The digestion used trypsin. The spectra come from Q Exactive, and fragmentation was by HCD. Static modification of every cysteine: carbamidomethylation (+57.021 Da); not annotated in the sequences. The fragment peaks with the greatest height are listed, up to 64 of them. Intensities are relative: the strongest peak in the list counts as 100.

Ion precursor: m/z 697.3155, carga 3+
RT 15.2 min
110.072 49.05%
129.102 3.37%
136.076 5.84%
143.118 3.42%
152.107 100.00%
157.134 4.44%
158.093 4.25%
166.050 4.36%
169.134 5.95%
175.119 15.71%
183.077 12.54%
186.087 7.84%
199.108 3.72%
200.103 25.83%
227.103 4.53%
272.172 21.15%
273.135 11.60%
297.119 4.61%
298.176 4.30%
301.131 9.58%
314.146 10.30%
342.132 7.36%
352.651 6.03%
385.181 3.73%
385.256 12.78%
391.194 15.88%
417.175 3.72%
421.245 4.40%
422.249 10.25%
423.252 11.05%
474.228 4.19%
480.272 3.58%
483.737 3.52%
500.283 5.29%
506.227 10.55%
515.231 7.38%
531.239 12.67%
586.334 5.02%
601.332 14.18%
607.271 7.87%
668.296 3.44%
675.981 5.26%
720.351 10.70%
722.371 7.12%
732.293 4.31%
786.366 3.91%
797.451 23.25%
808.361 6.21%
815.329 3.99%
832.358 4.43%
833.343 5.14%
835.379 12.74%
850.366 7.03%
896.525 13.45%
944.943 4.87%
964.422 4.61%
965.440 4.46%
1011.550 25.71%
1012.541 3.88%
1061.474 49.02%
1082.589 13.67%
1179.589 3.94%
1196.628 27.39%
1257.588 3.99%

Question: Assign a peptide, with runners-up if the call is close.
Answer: HYM[Oxidation]FHTK[Crotonyl]PEDLTDSER
P(correct): 99%

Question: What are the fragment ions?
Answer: immonium H = 110.072; immonium Y = 136.076; y1-NH3 = 158.093; y1 = 175.119; a2 = 273.135; b2 = 301.131; int(PED) = 342.132; y3 = 391.194; b6(2+) = 417.175; y4 = 506.227; b7(2+) = 515.231; y9(2+) = 531.239; y5 = 607.271; b5-CH4SO = 668.296; prec-CH4SO(3+) = 675.981; y6 = 720.351; b5 = 732.293; b6-H2O = 815.329; b6 = 833.343; y7 = 835.379; b13(2+) = 850.366; y8 = 964.422; y9 = 1061.474; y10 = 1257.588

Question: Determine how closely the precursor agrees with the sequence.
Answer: Expected m/z 697.3143; deviation +1.7 ppm.